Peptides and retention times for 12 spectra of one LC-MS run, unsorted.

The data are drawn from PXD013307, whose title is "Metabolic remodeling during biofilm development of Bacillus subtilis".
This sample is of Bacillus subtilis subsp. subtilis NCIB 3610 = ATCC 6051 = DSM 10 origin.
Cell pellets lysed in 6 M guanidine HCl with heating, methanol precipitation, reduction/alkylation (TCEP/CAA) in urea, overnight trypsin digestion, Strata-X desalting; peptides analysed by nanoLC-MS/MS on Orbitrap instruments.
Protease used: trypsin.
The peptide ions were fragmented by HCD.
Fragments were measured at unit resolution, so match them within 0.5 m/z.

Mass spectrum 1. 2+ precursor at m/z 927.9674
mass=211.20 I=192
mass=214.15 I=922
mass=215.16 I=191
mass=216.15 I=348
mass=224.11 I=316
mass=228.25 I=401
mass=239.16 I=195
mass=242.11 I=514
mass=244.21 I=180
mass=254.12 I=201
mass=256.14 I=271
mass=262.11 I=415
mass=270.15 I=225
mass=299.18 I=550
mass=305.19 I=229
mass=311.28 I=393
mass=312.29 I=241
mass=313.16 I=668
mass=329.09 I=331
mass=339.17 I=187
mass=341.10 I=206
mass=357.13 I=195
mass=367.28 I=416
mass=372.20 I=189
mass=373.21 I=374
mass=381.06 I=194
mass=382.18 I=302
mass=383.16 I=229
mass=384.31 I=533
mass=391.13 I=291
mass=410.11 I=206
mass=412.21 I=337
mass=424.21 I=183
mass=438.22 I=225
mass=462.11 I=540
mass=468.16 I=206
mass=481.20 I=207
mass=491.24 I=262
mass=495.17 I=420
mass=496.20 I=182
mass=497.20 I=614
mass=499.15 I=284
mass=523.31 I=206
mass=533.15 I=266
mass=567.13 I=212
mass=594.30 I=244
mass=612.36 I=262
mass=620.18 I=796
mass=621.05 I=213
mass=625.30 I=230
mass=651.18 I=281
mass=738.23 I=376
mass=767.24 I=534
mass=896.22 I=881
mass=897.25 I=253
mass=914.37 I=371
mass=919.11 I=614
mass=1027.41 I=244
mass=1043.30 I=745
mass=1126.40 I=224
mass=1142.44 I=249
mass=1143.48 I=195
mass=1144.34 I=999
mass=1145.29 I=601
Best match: ALAGVSLVTFGTSC(+57.02)GESAK (near certain, 99%)
Identified fragments: 228.25 -> a3 | 256.14 -> b3 | 305.19 -> y3 | 313.16 -> b4 | 412.21 -> b5 | 481.20 -> b6-H2O | 491.24 -> y5 | 499.15 -> b6 | 594.30 -> b7-H2O | 612.36 -> b7 | 651.18 -> y6 | 738.23 -> y7 | 896.22 -> y9 | 897.25 -> y9 M+1 | 919.11 -> precursor-H2O++ | 1043.30 -> y10 | 1126.40 -> y11-H2O | 1144.34 -> y11 | 1145.29 -> y11 M+1
RT (min): 47.7

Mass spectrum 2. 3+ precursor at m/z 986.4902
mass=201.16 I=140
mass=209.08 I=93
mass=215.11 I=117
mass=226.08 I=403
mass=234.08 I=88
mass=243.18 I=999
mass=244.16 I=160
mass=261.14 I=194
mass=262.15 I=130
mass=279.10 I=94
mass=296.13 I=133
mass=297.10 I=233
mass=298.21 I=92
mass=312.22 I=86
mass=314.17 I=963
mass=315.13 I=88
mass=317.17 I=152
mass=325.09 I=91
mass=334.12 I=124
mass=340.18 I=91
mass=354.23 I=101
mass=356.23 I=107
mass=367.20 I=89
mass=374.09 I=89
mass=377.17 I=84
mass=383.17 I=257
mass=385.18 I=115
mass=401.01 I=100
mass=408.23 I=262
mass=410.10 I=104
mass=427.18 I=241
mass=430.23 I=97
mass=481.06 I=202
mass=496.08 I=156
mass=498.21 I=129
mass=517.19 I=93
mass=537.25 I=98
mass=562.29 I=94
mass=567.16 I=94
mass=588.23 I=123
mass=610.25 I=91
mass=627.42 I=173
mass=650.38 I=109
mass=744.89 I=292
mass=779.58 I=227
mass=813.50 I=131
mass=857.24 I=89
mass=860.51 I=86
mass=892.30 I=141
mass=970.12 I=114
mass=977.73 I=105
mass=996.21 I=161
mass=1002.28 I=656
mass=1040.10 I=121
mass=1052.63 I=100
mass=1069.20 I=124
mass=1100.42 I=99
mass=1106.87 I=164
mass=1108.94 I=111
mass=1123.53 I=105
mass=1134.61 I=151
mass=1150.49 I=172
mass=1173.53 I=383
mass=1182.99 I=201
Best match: ADFM(+15.99)LM(+15.99)ILRPTMEELNQIELEFNK (near certain, 99%)
Identified fragments: 243.18 -> y2-H2O | 261.14 -> y2 | 334.12 -> b3 | 408.23 -> y3 | 481.06 -> b4 | 537.25 -> y4 | 562.29 -> b9++ | 650.38 -> y5 | 779.58 -> y6 | 892.30 -> y7 | 996.21 -> y16++ | 1052.63 -> y17++ | 1108.94 -> y18++ | 1123.53 -> b9 | 1134.61 -> y9 | 1173.53 -> y19-H2O++ | 1182.99 -> y19++
RT (min): 66.7

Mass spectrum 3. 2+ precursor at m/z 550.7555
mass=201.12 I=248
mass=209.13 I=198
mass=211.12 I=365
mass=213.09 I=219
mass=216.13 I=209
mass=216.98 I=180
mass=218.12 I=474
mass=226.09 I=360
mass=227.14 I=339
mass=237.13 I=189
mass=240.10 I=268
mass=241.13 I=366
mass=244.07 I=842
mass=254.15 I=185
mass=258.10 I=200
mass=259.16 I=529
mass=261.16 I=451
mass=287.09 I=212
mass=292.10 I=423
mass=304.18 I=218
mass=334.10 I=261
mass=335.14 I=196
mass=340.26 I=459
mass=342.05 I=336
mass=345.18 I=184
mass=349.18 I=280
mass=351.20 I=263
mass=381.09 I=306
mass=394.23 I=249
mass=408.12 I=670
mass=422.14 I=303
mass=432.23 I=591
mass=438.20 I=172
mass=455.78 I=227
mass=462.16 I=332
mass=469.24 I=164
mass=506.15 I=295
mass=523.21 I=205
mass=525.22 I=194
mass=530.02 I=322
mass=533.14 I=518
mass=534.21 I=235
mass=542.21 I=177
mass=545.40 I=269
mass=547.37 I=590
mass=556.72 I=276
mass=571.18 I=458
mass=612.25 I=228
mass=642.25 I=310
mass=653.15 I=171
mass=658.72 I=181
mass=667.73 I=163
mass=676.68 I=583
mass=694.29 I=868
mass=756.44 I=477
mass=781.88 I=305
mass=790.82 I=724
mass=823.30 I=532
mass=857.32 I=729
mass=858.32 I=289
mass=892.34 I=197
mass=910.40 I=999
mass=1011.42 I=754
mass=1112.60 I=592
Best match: DQTNAYFNK (near certain, 99%)
Identified fragments: 216.13 -> a2 | 226.09 -> b2-H2O | 244.07 -> b2 | 261.16 -> y2 | 345.18 -> b3 | 408.12 -> y3 | 530.02 -> b5 | 571.18 -> y4 | 642.25 -> y5 | 756.44 -> y6 | 857.32 -> y7 | 858.32 -> y7 M+1
RT (min): 23.1

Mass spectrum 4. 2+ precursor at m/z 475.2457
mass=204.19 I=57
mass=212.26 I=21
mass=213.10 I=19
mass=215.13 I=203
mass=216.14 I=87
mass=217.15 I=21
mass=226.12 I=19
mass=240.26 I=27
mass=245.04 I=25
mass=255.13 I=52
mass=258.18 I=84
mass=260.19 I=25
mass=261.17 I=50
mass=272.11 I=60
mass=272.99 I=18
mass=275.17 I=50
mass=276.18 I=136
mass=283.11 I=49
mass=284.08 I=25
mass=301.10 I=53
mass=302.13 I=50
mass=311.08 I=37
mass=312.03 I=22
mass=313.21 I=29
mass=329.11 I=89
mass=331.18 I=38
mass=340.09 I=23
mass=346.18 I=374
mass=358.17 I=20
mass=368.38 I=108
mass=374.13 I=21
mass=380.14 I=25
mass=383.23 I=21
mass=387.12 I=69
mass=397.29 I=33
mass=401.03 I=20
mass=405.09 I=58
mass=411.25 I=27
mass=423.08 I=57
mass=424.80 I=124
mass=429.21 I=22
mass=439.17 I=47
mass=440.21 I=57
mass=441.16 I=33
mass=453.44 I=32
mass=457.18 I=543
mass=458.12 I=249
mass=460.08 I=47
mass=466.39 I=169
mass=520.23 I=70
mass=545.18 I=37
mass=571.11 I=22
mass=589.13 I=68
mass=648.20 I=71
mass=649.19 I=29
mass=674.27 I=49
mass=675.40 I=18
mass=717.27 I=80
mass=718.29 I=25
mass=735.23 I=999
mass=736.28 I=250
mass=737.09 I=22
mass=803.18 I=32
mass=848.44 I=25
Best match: TISKDEEK (near certain, 99%)
Identified fragments: 215.13 -> b2 | 258.18 -> y2-H2O | 276.18 -> y2 | 368.38 -> y6++ | 387.12 -> y3-H2O | 405.09 -> y3 | 424.80 -> y7++ | 466.39 -> precursor-H2O++ | 520.23 -> y4 | 545.18 -> b5 | 648.20 -> y5 | 649.19 -> y5 M+1 | 674.27 -> b6 | 675.40 -> b6 M+1 | 717.27 -> y6-H2O | 735.23 -> y6 | 736.28 -> y6 M+1 | 803.18 -> b7 | 848.44 -> y7
RT (min): 14.2

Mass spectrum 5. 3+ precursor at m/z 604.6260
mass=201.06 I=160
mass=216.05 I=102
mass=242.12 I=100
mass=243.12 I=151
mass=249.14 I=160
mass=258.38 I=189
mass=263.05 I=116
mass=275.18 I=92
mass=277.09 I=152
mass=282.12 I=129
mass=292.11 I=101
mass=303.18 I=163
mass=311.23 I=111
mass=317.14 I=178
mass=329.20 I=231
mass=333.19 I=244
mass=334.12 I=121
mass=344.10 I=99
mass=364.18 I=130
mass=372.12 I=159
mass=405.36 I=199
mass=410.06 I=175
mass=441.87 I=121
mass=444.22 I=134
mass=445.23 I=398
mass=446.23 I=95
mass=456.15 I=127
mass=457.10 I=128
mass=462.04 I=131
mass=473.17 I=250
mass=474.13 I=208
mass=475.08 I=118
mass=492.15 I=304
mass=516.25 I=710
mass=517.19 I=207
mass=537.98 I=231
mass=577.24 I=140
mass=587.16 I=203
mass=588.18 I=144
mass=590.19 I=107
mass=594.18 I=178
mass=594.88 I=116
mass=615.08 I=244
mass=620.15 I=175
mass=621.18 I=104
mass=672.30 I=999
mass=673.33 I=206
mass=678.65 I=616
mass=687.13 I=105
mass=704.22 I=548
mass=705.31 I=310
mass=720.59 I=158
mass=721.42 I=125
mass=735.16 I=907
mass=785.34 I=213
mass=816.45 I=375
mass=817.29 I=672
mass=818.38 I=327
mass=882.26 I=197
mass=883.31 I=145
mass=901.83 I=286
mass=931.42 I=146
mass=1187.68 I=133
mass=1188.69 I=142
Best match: TNQEFFDILNQEWK (near certain, 99%)
Identified fragments: 216.05 -> b2 | 333.19 -> y2 | 344.10 -> b3 | 441.87 -> b7++ | 444.22 -> y3-H2O | 456.15 -> b4-NH3 | 462.04 -> y3 | 473.17 -> b4 | 590.19 -> y4 | 620.15 -> b5 | 687.13 -> y5-NH3 | 704.22 -> y5 | 705.31 -> y5 M+1 | 735.16 -> y11++ | 817.29 -> y6 | 818.38 -> y6 M+1 | 882.26 -> b7
RT (min): 57.2

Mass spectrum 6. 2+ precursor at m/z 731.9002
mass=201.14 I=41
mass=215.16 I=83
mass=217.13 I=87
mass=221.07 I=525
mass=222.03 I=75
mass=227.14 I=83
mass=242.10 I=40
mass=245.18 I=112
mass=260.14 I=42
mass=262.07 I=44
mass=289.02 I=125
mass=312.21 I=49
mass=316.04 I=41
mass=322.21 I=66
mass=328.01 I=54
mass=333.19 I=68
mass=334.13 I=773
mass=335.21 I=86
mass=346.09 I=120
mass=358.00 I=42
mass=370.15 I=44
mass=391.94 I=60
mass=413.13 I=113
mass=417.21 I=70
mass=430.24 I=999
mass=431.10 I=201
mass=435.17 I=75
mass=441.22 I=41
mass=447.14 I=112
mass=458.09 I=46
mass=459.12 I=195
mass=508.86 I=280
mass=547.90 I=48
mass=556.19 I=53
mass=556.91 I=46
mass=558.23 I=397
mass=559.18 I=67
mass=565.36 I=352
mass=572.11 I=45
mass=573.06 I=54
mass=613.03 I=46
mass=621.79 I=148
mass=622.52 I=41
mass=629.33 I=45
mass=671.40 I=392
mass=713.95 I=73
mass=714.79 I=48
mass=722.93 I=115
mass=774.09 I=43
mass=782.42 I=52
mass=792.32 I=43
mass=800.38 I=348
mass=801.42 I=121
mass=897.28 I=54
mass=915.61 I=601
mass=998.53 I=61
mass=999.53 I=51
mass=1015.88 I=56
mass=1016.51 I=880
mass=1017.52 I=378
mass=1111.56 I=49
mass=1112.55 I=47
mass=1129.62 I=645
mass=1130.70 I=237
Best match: GYILTDELKPASR (near certain, 99%)
Identified fragments: 221.07 -> b2 | 245.18 -> y2-NH3 | 262.07 -> y2 | 333.19 -> y3 | 334.13 -> b3 | 413.13 -> y4-NH3 | 430.24 -> y4 | 431.10 -> y4 M+1 | 447.14 -> b4 | 508.86 -> y9++ | 558.23 -> y5 | 559.18 -> y5 M+1 | 565.36 -> y10++ | 621.79 -> y11++ | 671.40 -> y6 | 722.93 -> precursor-H2O++ | 782.42 -> y7-H2O | 792.32 -> b7 | 800.38 -> y7 | 801.42 -> y7 M+1 | 915.61 -> y8 | 998.53 -> y9-H2O | 1016.51 -> y9 | 1017.52 -> y9 M+1 | 1111.56 -> y10-H2O | 1129.62 -> y10 | 1130.70 -> y10 M+1
RT (min): 35.8

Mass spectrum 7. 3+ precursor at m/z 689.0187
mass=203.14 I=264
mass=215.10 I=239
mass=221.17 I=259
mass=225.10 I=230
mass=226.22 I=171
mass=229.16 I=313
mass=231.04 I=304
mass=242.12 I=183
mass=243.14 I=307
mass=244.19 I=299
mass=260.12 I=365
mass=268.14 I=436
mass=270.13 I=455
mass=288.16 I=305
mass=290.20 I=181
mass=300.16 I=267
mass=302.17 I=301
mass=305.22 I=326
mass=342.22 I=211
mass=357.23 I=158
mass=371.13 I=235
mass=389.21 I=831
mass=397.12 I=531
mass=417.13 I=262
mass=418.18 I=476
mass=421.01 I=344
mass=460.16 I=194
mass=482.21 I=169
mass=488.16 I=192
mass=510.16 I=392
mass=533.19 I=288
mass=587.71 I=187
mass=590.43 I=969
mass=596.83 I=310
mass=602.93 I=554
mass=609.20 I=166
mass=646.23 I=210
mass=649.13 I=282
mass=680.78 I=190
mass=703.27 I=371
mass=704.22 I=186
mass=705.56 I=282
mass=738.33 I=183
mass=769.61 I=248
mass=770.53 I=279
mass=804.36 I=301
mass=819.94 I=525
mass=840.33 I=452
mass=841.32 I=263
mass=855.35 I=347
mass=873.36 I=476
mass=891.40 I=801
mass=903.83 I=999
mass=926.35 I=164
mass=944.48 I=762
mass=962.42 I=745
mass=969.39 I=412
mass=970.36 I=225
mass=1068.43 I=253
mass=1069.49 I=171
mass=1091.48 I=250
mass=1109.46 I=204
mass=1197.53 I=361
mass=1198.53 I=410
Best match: KMPAVELVEVEHLGNEDR (near certain, 99%)
Identified fragments: 215.10 -> b4++ | 242.12 -> b2-H2O | 260.12 -> b2 | 290.20 -> y2 | 357.23 -> b3 | 533.19 -> y4 | 602.93 -> y16+++ | 649.13 -> y11++ | 703.27 -> y6 | 704.22 -> y6 M+1 | 705.56 -> y12++ | 738.33 -> b13++ | 840.33 -> y7 | 841.32 -> y7 M+1 | 855.35 -> y15++ | 903.83 -> y16++ | 969.39 -> y8 | 970.36 -> y8 M+1 | 1068.43 -> y9 | 1069.49 -> y9 M+1 | 1197.53 -> y10
RT (min): 40.3

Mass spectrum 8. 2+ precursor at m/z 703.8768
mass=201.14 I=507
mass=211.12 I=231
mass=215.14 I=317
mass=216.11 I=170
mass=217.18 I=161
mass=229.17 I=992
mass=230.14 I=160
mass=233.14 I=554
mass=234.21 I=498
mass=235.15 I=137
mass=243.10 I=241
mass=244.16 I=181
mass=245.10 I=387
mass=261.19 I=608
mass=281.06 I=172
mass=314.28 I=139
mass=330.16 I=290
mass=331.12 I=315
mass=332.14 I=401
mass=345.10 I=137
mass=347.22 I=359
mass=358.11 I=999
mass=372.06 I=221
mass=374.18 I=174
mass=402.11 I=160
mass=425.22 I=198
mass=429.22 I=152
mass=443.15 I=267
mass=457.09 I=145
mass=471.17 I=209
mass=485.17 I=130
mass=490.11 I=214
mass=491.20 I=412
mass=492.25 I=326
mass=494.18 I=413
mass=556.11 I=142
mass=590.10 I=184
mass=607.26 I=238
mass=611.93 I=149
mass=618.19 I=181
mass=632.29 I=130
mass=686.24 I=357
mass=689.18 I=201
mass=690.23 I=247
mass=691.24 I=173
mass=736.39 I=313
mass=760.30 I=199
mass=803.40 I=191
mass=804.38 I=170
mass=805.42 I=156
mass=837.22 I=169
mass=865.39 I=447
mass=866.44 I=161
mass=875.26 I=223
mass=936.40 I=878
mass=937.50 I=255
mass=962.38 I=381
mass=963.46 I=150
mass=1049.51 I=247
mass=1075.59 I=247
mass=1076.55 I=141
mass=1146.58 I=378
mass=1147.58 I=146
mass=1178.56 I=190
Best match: LDELAEELFISK (near certain, 99%)
Identified fragments: 201.14 -> a2 | 211.12 -> b2-H2O | 229.17 -> b2 | 330.16 -> a3 or y3-NH3 | 347.22 -> y3 | 358.11 -> b3 | 443.15 -> a4 | 471.17 -> b4 | 494.18 -> y4 | 607.26 -> y5 | 736.39 -> y6 | 865.39 -> y7 | 866.44 -> y7 M+1 | 936.40 -> y8 | 937.50 -> y8 M+1 | 1049.51 -> y9 | 1178.56 -> y10
RT (min): 51.1

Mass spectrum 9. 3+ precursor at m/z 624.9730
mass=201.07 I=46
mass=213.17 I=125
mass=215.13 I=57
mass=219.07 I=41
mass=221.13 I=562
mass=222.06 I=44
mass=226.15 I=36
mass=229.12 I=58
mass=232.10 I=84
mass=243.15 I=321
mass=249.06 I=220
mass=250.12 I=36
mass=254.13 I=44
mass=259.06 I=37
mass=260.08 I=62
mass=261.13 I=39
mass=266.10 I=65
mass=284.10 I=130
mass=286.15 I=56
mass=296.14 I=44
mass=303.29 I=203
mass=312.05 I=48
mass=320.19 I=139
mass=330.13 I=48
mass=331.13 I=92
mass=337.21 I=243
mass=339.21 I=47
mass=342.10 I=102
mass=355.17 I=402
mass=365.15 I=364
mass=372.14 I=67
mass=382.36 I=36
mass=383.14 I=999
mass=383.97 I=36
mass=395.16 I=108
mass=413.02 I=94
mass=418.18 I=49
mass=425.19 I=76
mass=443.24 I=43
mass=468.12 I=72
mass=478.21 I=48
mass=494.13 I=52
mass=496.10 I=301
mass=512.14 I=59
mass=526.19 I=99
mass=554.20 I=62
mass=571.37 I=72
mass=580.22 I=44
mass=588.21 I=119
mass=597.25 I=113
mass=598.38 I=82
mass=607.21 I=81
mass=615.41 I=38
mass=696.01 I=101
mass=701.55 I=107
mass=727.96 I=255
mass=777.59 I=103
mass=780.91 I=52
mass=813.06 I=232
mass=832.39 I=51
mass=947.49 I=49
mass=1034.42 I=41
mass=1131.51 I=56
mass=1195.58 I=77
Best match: TFAVC(+57.02)VTM(+15.99)DMLGLDKR (very likely, 95%)
Identified fragments: 221.13 -> a2 | 249.06 -> b2 | 303.29 -> y2 | 320.19 -> b3 | 418.18 -> y3 | 571.37 -> y5-NH3 | 588.21 -> y5 | 701.55 -> y6 | 727.96 -> y12++ | 777.59 -> y13++ | 813.06 -> y14++ | 832.39 -> y7 | 947.49 -> y8 | 1195.58 -> y10
RT (min): 48.9

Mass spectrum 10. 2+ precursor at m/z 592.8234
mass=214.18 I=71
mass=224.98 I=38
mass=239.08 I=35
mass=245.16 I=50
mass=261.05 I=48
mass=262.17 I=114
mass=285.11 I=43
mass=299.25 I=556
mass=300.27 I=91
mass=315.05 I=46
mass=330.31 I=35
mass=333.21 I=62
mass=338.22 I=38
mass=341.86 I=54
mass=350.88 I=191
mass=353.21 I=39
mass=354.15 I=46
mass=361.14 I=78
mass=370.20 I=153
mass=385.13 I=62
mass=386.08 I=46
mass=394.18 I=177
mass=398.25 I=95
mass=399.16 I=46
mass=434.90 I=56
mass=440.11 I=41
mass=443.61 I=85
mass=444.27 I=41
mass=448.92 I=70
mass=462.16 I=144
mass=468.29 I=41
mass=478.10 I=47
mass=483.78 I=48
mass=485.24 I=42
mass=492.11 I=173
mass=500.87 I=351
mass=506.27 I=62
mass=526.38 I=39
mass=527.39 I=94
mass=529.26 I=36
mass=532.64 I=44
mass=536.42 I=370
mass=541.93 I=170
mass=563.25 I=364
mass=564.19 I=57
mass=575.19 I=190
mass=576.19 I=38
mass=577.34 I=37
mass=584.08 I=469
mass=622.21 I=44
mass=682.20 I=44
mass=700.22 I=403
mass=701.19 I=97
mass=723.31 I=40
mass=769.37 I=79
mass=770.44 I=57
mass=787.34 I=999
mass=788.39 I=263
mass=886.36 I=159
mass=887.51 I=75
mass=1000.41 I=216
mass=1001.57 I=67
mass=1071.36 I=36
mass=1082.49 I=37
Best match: LANVSHTTVSR (near certain, 99%)
Identified fragments: 262.17 -> y2 | 299.25 -> b3 | 350.88 -> y6++ | 361.14 -> y3 | 370.20 -> a4 | 394.18 -> y7++ | 398.25 -> b4 | 443.61 -> y8++ | 462.16 -> y4 | 485.24 -> b5 | 500.87 -> y9++ | 527.39 -> y10-H2O++ | 536.42 -> y10++ | 563.25 -> y5 | 564.19 -> y5 M+1 | 584.08 -> precursor-H2O++ | 622.21 -> b6 | 682.20 -> y6-H2O | 700.22 -> y6 | 701.19 -> y6 M+1 | 723.31 -> b7 | 769.37 -> y7-H2O | 787.34 -> y7 | 788.39 -> y7 M+1 | 886.36 -> y8 | 887.51 -> y8 M+1 | 1000.41 -> y9 | 1001.57 -> y9 M+1
RT (min): 19.1

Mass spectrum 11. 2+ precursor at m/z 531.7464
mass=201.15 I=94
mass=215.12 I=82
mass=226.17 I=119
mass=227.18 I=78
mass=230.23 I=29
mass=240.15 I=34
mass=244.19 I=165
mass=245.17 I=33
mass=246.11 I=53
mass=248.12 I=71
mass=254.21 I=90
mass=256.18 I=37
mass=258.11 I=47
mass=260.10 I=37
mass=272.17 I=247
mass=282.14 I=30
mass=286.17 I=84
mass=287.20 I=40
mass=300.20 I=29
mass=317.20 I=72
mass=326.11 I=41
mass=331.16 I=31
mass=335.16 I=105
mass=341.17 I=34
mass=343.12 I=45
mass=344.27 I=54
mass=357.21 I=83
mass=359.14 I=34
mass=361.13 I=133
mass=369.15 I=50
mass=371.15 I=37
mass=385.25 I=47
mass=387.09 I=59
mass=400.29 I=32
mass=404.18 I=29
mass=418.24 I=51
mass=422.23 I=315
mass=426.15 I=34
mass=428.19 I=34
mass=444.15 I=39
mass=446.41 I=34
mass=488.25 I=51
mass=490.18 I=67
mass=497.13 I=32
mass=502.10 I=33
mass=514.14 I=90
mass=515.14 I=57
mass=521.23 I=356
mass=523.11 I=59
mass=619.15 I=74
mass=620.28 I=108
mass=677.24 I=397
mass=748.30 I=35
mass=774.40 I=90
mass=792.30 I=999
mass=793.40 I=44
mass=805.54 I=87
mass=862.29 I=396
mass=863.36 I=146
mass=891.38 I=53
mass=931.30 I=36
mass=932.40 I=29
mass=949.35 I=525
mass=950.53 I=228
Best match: ISGGEEEWR (near certain, 99%)
Identified fragments: 201.15 -> b2 | 230.23 -> a3 | 240.15 -> b3-H2O | 258.11 -> b3 | 343.12 -> y2-H2O | 361.13 -> y2 | 426.15 -> b5-H2O | 444.15 -> b5 | 490.18 -> y3 | 619.15 -> y4 | 748.30 -> y5 | 805.54 -> y6 | 862.29 -> y7 | 863.36 -> y7 M+1 | 931.30 -> y8-H2O | 949.35 -> y8 | 950.53 -> y8 M+1
RT (min): 23.4

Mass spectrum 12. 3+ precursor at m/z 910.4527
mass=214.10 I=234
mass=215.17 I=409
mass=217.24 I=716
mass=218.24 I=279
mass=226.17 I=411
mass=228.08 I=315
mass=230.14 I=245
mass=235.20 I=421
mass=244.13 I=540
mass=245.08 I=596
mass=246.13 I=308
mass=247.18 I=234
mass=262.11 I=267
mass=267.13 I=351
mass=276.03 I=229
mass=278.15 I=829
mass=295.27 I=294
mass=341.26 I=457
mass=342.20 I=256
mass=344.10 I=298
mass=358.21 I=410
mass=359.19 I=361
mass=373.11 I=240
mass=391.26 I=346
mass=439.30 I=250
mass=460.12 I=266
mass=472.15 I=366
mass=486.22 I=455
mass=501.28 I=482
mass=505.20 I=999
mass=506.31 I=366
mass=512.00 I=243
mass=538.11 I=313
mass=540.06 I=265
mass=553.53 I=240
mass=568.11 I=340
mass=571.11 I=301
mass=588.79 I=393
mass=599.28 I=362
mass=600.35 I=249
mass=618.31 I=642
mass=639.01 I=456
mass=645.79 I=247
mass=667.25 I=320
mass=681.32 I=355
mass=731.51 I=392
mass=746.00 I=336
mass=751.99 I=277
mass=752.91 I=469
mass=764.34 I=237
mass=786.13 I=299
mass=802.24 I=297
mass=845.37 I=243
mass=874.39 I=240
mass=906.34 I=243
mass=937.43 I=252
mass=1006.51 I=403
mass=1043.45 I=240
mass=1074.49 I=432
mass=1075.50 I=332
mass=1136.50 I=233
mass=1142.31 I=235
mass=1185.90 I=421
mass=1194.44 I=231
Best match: KPFIIC(+57.02)DFDGTITM(+15.99)NDNIINIMK (near certain, 99%)
Identified fragments: 226.17 -> b2 | 278.15 -> y2 | 373.11 -> b3 | 391.26 -> y3 | 486.22 -> b4 | 505.20 -> y4 | 506.31 -> y4 M+1 | 599.28 -> b5 | 618.31 -> y5 | 731.51 -> y6 | 845.37 -> y7 | 874.39 -> b7 | 1074.49 -> y9 | 1075.50 -> y9 M+1 | 1136.50 -> b9
RT (min): 58.1